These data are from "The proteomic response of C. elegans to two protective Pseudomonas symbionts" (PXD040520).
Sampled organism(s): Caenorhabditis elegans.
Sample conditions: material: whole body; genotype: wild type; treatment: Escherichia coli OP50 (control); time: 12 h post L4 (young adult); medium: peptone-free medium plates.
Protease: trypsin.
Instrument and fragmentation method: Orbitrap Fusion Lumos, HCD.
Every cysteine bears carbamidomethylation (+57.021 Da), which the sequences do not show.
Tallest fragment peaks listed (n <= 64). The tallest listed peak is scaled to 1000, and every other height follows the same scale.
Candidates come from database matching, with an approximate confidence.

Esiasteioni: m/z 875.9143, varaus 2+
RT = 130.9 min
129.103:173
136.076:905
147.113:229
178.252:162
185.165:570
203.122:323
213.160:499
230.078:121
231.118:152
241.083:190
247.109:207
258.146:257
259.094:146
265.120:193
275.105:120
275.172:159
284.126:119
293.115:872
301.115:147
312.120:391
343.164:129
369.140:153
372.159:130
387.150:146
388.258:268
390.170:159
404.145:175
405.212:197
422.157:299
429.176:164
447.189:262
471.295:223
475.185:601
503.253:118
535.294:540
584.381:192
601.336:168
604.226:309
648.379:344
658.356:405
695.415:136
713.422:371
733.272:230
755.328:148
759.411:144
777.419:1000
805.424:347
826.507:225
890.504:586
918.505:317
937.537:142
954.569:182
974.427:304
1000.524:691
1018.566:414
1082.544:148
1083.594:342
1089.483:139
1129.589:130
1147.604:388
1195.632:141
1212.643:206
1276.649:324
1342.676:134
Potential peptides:
1. [Gln->pyro-Glu]-QAEYEEQIEIM[Oxidation]LQK, probability 0.99
Modifications: cyclisation to pyroglutamate on the N-terminus and oxidation on M11 | Monoisotopic mass: 1749.8131 Da | Precursor mass error: +0.5 ppm | Share of listed intensity explained: 66% | Bonds covered: 11 of 13 | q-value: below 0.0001 | Source protein: Paramyosin (unc-15, P10567)
Matched peaks: 129.103 y1-H2O, 136.076 imm Y, 147.113 y1, 241.083 int(EE-H2O), 258.146 y2-NH3, 259.094 int(EE), 265.120 int(EY-CO), 275.105 int(EY-H2O), 275.172 y2, 284.126 a3, 293.115 int(EY), 312.120 b3, 369.140 int(EEQ-H2O), 372.159 int(EIM[Oxidation]-H2O), 387.150 int(EEQ), 388.258 y3, 390.170 int(EIM[Oxidation]), 404.145 int(EYE-H2O), 422.157 int(EYE), 447.189 a4, 471.295 y4-CH4SO, 475.185 b4, 503.253 int(IEIM[Oxidation]), 535.294 y4, 584.381 y5-CH4SO, 604.226 b5, 648.379 y5, 713.422 y6-CH4SO, 733.272 b6, 759.411 y6-H2O, 777.419 y6, 826.507 y7-CH4SO, 890.504 y7, 954.569 y8-CH4SO, 1018.566 y8, 1129.589 y9-H2O, 1147.604 y9, 1212.643 y10-CH4SO, 1276.649 y10
Probably mixed in: VIIGGDAPPSDDDKTLLLFGPVNSGK/3 at m/z 875.80, with 213.160 b2, 405.212 y4, 601.336 y6, 658.356 y7, 805.424 y8, 918.505 y9